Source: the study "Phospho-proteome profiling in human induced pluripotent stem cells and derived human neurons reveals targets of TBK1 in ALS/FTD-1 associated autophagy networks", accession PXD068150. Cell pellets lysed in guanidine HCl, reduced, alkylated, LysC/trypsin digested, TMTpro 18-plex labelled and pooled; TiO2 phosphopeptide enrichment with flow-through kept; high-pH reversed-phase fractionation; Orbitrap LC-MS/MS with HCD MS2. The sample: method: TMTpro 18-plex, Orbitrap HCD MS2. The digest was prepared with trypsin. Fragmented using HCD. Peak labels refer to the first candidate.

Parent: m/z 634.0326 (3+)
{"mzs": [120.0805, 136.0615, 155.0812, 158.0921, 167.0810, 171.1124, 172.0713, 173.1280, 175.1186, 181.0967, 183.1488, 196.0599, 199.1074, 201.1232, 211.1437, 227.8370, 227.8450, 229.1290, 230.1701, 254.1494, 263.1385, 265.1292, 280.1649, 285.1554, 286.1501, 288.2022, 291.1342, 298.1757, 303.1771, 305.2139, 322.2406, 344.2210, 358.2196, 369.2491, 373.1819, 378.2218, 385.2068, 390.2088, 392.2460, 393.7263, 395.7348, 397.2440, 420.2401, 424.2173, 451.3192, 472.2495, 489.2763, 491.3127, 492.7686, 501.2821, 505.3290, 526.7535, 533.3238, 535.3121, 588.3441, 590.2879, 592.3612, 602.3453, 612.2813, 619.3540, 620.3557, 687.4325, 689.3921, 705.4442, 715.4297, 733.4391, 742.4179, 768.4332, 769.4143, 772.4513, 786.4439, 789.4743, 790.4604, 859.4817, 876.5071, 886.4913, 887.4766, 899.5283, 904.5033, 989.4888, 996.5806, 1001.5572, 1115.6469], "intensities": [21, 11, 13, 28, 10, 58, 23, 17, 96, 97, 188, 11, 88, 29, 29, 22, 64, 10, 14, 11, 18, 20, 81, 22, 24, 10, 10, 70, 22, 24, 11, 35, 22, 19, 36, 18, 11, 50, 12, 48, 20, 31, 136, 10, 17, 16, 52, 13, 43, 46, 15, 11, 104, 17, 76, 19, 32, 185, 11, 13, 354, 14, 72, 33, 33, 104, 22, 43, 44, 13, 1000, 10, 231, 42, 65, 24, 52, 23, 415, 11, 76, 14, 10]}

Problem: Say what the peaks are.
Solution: {"y1-NH3": 158.0921, "internal IG": 171.1124, "internal GN": 172.0713, "internal LS-CO": 173.1280, "y1": 175.1186, "internal PT-H2O": 181.0967, "internal PI-CO": 183.1488, "internal PT": 199.1074, "internal LS": 201.1232, "internal PI": 211.1437, "y2-NH3": 229.1290, "internal PTV-H2O": 280.1649, "internal IGN": 285.1554, "y3-NH3": 286.1501, "internal PTV": 298.1757, "y3": 303.1771, "whole tag": 305.2139, "y4-NH3": 373.1819, "y4": 390.2088, "a1": 392.2460, "y8 2+": 393.7263, "internal PTVV": 397.2440, "b1": 420.2401, "y5-NH3": 472.2495, "y5": 489.2763, "a2": 505.3290, "b2": 533.3238, "y6": 588.3441, "a3": 592.3612, "b3-H2O": 602.3453, "b3": 620.3557, "y7": 689.3921, "a4": 705.4442, "b4-H2O": 715.4297, "b4": 733.4391, "y8-H2O": 768.4332, "y8-NH3": 769.4143, "b5-H2O": 772.4513, "y8": 786.4439, "b5": 790.4604, "a6": 876.5071, "b6-H2O": 886.4913, "b6-NH3": 887.4766, "y9": 899.5283, "b6": 904.5033, "y10": 996.5806, "b7": 1001.5572}

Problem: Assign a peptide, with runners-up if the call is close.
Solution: [TMTpro]-DLSIGNPIPTVVSGAR
Estimated probability: 99%

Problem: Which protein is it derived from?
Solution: SR-related and CTD-associated factor 4 (SCAF4, O95104), residues 778 to 793.